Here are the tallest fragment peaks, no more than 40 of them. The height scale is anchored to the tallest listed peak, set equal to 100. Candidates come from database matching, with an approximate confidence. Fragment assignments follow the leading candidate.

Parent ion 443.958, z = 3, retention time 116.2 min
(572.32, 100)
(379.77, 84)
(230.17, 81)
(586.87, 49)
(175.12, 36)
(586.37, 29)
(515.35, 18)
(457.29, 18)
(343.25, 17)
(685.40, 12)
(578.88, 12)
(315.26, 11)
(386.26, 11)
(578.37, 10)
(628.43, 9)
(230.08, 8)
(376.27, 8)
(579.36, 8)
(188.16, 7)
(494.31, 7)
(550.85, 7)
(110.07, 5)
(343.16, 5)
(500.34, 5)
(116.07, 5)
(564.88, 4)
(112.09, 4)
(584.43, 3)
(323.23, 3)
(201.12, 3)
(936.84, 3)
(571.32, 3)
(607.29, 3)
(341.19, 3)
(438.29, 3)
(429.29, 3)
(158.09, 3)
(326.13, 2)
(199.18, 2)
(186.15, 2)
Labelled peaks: y1+ at 175.12, y3++ at 323.23, y4++ at 379.77, y6++ at 494.31, b1+ at 343.25, b2+ at 457.29, b3+ at 572.32, b4+ at 685.40, b6++ at 578.37, y1-NH3+ at 158.09, y2-NH3+ at 515.35, y3-NH3+ at 628.43, a1+ at 315.26, precursor-NH3+++ at 438.29, internal-ND at 230.08, internal-NDL at 343.16, internal-LIK[TMT6plex] at 584.43, imm R-NH3 at 112.09, intact tag at 230.17, b6++ isotope at 578.88
Candidate peptides: {"[TMT6plex]-LNDLIK[TMT6plex]R": "45%", "[TMT6plex]-LNDLLK[TMT6plex]R": "45%"}
The I/L forms fit the peaks equally well.

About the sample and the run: Species listed for the study: Mus musculus and Rattus norvegicus. The protein sample was treated with trypsin for digestion. Source instrument: Q Exactive HF.